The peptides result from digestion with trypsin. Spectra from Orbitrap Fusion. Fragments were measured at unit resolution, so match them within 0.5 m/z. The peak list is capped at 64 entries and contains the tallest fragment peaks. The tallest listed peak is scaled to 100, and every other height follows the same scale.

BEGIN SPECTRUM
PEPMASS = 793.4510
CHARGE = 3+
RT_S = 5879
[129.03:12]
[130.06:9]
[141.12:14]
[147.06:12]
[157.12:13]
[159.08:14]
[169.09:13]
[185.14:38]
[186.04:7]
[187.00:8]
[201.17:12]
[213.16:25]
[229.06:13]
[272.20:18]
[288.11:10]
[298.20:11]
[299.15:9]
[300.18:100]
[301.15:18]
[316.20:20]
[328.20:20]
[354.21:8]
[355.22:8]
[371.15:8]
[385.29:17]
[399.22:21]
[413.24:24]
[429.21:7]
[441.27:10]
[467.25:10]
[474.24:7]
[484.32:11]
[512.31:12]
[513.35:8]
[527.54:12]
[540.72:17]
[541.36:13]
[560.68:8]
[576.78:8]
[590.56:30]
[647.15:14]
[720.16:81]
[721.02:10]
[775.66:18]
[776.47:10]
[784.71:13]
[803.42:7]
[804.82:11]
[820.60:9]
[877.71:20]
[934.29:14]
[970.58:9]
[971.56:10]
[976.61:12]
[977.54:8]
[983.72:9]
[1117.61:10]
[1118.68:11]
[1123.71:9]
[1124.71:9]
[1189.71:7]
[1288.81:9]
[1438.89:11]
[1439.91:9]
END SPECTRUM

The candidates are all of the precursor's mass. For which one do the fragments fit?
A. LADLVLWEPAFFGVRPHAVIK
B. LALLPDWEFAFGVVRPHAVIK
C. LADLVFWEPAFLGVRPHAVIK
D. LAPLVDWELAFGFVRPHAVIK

A fits best.

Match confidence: very high
Fragment matches: 300.18 (b3) | 720.16 (y13²⁺) | 185.14 (b2) | 413.24 (b4) | 877.71 (y15²⁺) | 775.66 (y14-H2O²⁺) | 272.20 (a3) | 385.29 (a4) | 159.08 (imm(W)) | 934.29 (y16²⁺) | 157.12 (a2) | 784.71 (y14²⁺) | 976.61 (y9) | 147.06 (y1) | 512.31 (b5) | 129.03 (y1-H2O) | 484.32 (a5) | 1438.89 (y13) | 1439.91 (y13+i) | 983.72 (y17²⁺) | 1123.71 (y10) | 820.60 (y7) | 977.54 (y9+i) | 803.42 (y7-NH3)